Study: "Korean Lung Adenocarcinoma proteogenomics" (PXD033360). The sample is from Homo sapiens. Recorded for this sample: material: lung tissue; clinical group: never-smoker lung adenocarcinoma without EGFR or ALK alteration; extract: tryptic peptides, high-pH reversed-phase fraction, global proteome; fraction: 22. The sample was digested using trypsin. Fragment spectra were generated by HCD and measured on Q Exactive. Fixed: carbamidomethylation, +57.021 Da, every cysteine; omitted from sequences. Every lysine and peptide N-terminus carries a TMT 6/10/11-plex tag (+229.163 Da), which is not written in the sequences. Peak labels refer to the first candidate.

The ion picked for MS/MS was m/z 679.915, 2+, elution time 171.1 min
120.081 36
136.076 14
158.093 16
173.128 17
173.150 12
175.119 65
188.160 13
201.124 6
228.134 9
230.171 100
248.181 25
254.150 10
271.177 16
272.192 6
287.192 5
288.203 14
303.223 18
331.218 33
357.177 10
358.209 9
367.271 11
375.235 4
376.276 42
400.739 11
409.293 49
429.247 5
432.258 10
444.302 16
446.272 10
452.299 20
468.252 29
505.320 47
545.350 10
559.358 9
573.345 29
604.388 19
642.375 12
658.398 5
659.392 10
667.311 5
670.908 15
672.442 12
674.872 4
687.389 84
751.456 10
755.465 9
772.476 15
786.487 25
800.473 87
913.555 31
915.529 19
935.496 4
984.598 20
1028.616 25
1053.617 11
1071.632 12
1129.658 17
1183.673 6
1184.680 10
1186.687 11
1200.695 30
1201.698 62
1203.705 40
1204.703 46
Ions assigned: 175.12 -> y1 +R | 288.20 -> y2 +I | 375.24 -> y3 +S | 446.27 -> y4 +A | 559.36 -> y5 +L | 672.44 -> y6 +L | 786.49 -> y7 +N | 915.53 -> y8 +E | 1028.62 -> y9 +L | 331.22 -> b1 +T | 444.30 -> b2 +L | 573.35 -> b3 +E | 687.39 -> b4 +N | 800.47 -> b5 +L | 913.56 -> b6 +L | 984.60 -> b7 +A | 1071.63 -> b8 +S | 158.09 -> y1-NH3 | 271.18 -> y2-NH3 | 358.21 -> y3-NH3 | 429.25 -> y4-NH3 | 1053.62 -> b8-H2O | 303.22 -> a1 | 545.35 -> a3 | 659.39 -> a4 | 772.48 -> a5 | 670.91 -> p-H2O++ | 173.13 -> SI-CO internal | 201.12 -> SI internal | 228.13 -> NL internal | 357.18 -> LEN internal | 230.17 -> cleaved tag
Candidate peptides:
- TLENLLASIR (prob. 99%)
Share of listed intensity explained: 55%
Bond coverage: 9 of 9
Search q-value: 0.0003
From protein: Coiled-coil and C2 domain-containing protein 1A (CC2D1A, Q6P1N0)
Residues: 172-181
Observed mass: 1357.815 Da